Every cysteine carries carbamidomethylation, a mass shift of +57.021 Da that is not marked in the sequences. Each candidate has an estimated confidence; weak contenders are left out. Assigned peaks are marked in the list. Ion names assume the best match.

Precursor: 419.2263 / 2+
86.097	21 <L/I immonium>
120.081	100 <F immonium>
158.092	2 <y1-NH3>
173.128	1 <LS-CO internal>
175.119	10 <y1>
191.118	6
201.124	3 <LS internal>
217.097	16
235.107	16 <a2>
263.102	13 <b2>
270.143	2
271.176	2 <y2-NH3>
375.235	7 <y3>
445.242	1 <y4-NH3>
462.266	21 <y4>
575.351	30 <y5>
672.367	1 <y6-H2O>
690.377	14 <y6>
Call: FDLSSLR
Posterior probability: 99%
Modifications: none | Matched intensity: 91% | Backbone bonds with an ion: 5 of 6 | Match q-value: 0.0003

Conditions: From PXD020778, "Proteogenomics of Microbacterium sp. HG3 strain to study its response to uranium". The sample derives from Microbacterium sp. Recorded for this sample: strain: HG3. Protein digestion was performed with trypsin. Tandem mass spectra were obtained on Q Exactive HF.